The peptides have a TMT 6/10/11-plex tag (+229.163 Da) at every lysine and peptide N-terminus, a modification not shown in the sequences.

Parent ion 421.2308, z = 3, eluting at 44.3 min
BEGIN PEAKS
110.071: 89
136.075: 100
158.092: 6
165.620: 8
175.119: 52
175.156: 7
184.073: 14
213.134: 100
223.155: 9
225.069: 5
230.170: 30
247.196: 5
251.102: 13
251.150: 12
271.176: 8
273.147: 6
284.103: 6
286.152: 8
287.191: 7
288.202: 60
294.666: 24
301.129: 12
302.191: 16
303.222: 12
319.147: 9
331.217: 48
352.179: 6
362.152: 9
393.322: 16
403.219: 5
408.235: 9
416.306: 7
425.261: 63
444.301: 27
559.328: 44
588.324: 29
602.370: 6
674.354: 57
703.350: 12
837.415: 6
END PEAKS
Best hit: TLDN[+0.9840]YHLR, 99%
Molecular formula: C53[13C]4H89N14[15N]O17 | Error: +3.2 ppm | Bonds covered: 7 of 7 | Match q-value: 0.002 | From protein: Small ribosomal subunit protein eS1 (RPS3A, O97313) | Precursor neutral mass: 1260.671 Da
Peaks accounted for: 110.071 [H immonium], 136.075 [Y immonium], 158.092 [y1-NH3], 175.119 [y1], 213.134 [y3++], 223.155 [int. HL-CO], 230.170 [tag ion], 251.150 [int. HL], 271.176 [y2-NH3], 286.152 [y4-NH3++], 288.202 [y2], 294.666 [y4++], 301.129 [int. YH], 303.222 [a1], 331.217 [b1], 352.179 [y5++], 408.235 [y3-NH3], 416.306 [a2], 425.261 [y3], 444.301 [b2], 559.328 [b3], 588.324 [y4], 674.354 [b4], 703.350 [y5], 837.415 [b5]

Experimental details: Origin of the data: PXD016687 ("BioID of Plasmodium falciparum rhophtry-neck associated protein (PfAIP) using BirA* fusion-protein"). The sample material stems from Plasmodium falciparum. Conditions of this sample: material: schizont-infected erythrocytes; genotype: PfAIP-2xFKBP-GFP with mCherry-FRB-BirA* ligase; extract: streptavidin enrichment of biotinylated proteins; method: TMT labelling, nanoLC-MS/MS Q Exactive Plus, positive DDA; mixed samples: rapalog-treated and untreated. Cleavage enzyme: trypsin.